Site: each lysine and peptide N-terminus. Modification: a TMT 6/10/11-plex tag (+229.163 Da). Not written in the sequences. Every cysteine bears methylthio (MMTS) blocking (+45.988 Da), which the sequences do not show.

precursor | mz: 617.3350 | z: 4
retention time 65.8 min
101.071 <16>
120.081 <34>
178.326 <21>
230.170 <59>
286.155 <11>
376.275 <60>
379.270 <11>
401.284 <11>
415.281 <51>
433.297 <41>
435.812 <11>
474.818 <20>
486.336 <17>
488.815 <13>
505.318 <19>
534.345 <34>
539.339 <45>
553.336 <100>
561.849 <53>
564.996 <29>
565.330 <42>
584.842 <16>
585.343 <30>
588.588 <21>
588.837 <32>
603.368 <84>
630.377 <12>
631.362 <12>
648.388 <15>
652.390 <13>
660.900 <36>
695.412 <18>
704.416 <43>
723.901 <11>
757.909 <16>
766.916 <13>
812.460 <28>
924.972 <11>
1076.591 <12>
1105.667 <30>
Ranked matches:
1) GLKLTFDSSFS[Phospho]PNTGK | 75%
2) GLKLTFDSS[Phospho]FSPNTGK | 20%
3) GLKLTFDS[Phospho]SFSPNTGK | 5%
The peaks do not settle the modification site.
Source protein: Non-selective voltage-gated ion channel VDAC1 (Vdac1, Q60932)
Interpreted peaks (first sequence): y1 (376.275), cleaved tag (230.170), b9++ (704.416), y2 (433.297), b8++ (660.900), y3 (534.345), F immonium (120.081), b11-H3PO4++ (812.460), b9-H2O++ (695.412), b5++ (486.336), y4 (648.388), b8-NH3++ (652.390), y4-NH3 (631.362), y4-H2O (630.377), b4++ (435.812), b3++ (379.270)

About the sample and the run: Species sampled: Mus musculus. Recorded for this sample: strain: C57BL/6J; material: quadriceps muscle; extract: TiO2 phosphopeptide enrichment (acetyl-lysine flow-through); sex: female; mixed groups: young, aged, aged + Corylin, pooled reference. Proteolysis: trypsin. MS/MS acquired on Orbitrap Fusion Lumos.